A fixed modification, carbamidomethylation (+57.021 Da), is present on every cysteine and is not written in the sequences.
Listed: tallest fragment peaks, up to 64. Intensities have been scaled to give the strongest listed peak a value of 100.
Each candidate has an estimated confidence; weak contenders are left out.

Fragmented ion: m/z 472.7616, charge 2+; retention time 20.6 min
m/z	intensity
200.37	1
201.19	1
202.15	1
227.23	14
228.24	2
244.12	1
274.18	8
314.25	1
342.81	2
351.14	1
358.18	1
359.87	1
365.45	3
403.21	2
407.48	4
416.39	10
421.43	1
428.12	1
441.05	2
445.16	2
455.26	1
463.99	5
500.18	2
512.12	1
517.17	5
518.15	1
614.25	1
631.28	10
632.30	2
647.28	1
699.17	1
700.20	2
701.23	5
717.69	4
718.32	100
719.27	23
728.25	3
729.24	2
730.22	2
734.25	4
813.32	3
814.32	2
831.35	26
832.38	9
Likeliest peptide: ILSNNEVR - firm, 99%
Modifications: none; Calculated monoisotopic mass: 943.5087 Da; Mass error: -0.0 ppm; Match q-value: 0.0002; Neutral mass: 943.509 Da; Order not shown by the fragments: N5-E6, V7-R8
Matched peaks:
200.37	1	none
201.19	1	none
202.15	1	none
227.23	14	b2
228.24	2	none
244.12	1	none
274.18	8	y2
314.25	1	none
342.81	2	none
351.14	1	none
358.18	1	none
359.87	1	none
365.45	3	none
403.21	2	none
407.48	4	none
416.39	10	y7^2+
421.43	1	none
428.12	1	none
441.05	2	none
445.16	2	none
455.26	1	none
463.99	5	none
500.18	2	none
512.12	1	none
517.17	5	y4
518.15	1	y4 iso1
614.25	1	none
631.28	10	y5
632.30	2	y5 iso1
647.28	1	none
699.17	1	none
700.20	2	none
701.23	5	y6-NH3
717.69	4	none
718.32	100	y6
719.27	23	y6 iso1
728.25	3	none
729.24	2	none
730.22	2	none
734.25	4	none
813.32	3	y7-H2O
814.32	2	none
831.35	26	y7
832.38	9	y7 iso1

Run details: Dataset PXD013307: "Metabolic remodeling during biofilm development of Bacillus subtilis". The sample comes from Bacillus subtilis subsp. subtilis NCIB 3610 = ATCC 6051 = DSM 10. The sample: strain: NCIB 3610; material: pellicle biofilm cells; time: 32 h. The sample was digested using trypsin. Fragmentation technique: HCD. Fragment m/z values are accurate only to about 0.5.